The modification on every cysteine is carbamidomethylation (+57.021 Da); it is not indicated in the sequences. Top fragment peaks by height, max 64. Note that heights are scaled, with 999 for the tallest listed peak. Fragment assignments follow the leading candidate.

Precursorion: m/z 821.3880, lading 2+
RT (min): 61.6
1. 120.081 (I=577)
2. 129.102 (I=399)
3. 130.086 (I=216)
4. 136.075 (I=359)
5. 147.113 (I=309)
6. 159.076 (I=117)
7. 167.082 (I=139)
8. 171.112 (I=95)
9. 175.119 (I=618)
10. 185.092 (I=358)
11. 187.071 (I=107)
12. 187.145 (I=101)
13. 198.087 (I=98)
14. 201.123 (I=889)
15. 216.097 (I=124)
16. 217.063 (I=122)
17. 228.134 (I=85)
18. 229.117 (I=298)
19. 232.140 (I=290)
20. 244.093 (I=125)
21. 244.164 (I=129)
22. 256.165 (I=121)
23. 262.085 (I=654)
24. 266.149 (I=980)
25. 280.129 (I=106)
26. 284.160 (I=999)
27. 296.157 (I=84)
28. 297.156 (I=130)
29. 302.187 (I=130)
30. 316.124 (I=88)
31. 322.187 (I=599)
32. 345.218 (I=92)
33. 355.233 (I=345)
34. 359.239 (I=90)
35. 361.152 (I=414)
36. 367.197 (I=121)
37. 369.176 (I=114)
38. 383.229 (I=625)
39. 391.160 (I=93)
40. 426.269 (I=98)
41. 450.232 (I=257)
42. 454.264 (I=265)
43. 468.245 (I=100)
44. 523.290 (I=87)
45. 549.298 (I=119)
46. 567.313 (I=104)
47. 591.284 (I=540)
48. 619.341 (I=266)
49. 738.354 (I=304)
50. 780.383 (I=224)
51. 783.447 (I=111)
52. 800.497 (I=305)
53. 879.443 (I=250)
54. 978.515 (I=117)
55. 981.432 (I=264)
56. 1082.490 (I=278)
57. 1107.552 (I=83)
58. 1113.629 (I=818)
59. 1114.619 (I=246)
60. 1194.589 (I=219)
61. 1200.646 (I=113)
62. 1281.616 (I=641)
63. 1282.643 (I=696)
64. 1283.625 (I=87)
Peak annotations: 136.075 [Imm-Y], 175.119 [y1+], 198.087 [b2-CH4SO+], 262.085 [b2+], 297.156 [b3-CH4SO+], 359.239 [y3+], 361.152 [b3+], 780.383 [y6+], 879.443 [y7+], 978.515 [y8+], 1107.552 [y9+], 1194.589 [y10+], 1281.616 [y11+]
Sequence: M[+15.9949]NVSSEVVYEELAR (0.90)
Precursor mass error: -6.2 ppm
Explained intensity: 22%
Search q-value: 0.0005
Stretches of unproven order: M1-N2, Y9-E11, L12-A13

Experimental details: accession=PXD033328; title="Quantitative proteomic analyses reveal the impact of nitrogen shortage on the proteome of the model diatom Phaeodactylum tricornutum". Species: Phaeodactylum tricornutum. Experimental condition: strain: Pt1 CCMP2561; material: cells; time: 7 days. Protease used: trypsin. Run on Q Exactive HF, fragmented with HCD.